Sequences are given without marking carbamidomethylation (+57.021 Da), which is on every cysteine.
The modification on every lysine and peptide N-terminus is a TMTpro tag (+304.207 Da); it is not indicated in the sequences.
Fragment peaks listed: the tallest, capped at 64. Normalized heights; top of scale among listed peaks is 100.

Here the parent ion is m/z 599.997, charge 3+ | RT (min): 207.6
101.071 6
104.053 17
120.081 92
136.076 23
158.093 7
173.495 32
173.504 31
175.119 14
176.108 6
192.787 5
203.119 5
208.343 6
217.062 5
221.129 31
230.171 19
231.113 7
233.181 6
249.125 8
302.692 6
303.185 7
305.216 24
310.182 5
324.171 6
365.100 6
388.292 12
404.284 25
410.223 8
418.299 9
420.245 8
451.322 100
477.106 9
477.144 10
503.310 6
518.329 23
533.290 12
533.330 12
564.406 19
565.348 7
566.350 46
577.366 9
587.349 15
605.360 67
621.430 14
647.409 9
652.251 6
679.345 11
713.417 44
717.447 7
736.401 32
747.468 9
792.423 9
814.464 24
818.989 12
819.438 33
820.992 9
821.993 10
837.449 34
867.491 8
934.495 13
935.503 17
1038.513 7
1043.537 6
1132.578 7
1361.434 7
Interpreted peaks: 104.053 -> immonium M | 120.081 -> immonium F | 221.129 -> internal-TF-CO | 231.113 -> internal-TF-H2O | 249.125 -> internal-TF | 305.216 -> whole tag | 404.284 -> b1 | 451.322 -> y1 | 518.329 -> b2 | 566.350 -> y2 | 577.366 -> a3 | 587.349 -> b3-H2O | 605.360 -> b3 | 713.417 -> y3 | 736.401 -> b4 | 814.464 -> y4 | 819.438 -> b5-H2O | 837.449 -> b5
Assignment: VNSMTFTFDK
Assignment confidence: 0.99
Modified residues: only the fixed ones; Backbone bonds with an ion: 9 of 9; Organism: Mus musculus; Neutral mass: 1796.969 Da

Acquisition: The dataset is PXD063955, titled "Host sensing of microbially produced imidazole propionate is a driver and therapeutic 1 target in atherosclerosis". The sample was taken from Mus musculus. The peptides come from proteins digested with trypsin. Acquisition: HCD on Orbitrap Fusion.